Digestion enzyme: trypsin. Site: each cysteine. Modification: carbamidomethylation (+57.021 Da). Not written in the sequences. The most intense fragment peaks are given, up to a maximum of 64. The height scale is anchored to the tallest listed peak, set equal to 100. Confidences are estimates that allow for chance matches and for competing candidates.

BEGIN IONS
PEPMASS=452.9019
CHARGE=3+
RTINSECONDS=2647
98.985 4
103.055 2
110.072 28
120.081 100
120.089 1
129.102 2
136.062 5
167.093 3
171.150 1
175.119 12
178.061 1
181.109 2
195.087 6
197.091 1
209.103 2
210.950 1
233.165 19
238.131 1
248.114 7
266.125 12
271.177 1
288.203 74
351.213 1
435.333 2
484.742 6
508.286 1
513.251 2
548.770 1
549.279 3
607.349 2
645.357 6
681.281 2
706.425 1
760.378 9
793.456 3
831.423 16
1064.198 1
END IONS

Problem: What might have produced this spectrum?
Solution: FLAGHADELDLR (99%)

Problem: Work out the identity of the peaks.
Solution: 110.07 (imm(H)), 120.08 (imm(F)), 167.09 (internal GH-CO), 175.12 (y1), 181.11 (internal HA-CO), 195.09 (internal GH), 209.10 (internal HA), 233.17 (a2), 266.13 (internal AGH), 271.18 (y2-NH3), 288.20 (y2), 484.74 (y8++), 513.25 (y9++), 548.77 (y10++), 645.36 (y5), 760.38 (y6), 831.42 (y7)

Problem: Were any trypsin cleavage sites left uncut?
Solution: None were missed.

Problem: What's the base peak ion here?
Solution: It is imm(F) at m/z 120.081: the immonium ion of phenylalanine.